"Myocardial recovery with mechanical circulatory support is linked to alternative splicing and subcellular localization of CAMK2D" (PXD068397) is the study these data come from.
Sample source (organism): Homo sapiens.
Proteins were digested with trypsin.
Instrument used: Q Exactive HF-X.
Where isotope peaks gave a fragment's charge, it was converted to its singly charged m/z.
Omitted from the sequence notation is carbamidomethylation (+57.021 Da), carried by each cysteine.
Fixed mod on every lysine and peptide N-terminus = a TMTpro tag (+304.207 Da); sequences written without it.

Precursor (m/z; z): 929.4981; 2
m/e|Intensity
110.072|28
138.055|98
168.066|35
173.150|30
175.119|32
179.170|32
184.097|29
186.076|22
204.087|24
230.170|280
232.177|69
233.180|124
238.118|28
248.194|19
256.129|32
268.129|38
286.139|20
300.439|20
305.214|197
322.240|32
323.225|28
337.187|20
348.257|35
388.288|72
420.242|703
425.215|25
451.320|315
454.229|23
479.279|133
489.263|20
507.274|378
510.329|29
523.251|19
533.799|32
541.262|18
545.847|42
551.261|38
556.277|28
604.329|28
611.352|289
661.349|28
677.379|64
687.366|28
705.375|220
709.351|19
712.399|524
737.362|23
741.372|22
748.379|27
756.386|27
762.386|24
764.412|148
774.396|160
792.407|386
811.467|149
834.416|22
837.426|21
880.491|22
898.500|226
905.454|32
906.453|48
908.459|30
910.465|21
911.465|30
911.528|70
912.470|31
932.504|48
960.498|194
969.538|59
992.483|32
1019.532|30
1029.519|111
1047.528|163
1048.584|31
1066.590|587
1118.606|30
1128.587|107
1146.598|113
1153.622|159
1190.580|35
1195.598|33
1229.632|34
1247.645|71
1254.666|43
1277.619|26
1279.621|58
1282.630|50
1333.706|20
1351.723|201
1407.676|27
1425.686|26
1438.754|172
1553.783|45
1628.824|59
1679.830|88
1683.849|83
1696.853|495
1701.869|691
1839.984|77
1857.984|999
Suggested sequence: DSPTSPASVTCK
Match confidence: 99%
Other possibilities: none found
Modifications: only the fixed ones; Chemical formula: C66[13C]14H134N16[15N]4O27S; Monoisotopic mass: 1856.9799 Da; Precursor mass error: +0.9 ppm; Explained intensity: 68%; Backbone bonds with an ion: 11 of 11; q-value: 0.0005; Source protein: Nascent polypeptide-associated complex subunit alpha, muscle-specific form (NACA, E9PAV3); Position in protein: 1649-1660; Taxon: Homo sapiens; Precursor neutral mass: 1856.982 Da; Order not shown by the fragments: none
Explained peaks: 1857.984 [precursor], 420.242 [b1], 1066.590 [y7], 712.399 [y3], 792.407 [b5], 507.274 [b2], 451.320 [y1], 611.352 [y2], 898.500 [y5], 705.375 [b4], 1351.723 [y10], 305.214 [tag ion], 960.498 [b7], 1438.754 [y11], 1047.528 [b8], 774.396 [b5-H2O], 1153.622 [y8], 811.467 [y4], 764.412 [a5], 479.279 [a2], 1146.598 [b9], 1029.519 [b8-H2O], 1128.587 [b9-H2O], 1247.645 [b10], 677.379 [a4], 969.538 [y6], 932.504 [a7], 1254.666 [y9], 268.129 [SPT-H2O internal], 1229.632 [b10-H2O], 533.799 [y7++], 256.129 [SPA internal], 1048.584 [y7-H2O], 1019.532 [a8], 1118.606 [a9], 604.329 [b3], 238.118 [SPA-H2O internal], 687.366 [b4-H2O], 1407.676 [b11], 454.229 [PTSPA internal], 880.491 [y5-H2O], 286.139 [SPT internal], 1333.706 [y10-H2O], 489.263 [b2-H2O], 541.262 [PTSPAS internal]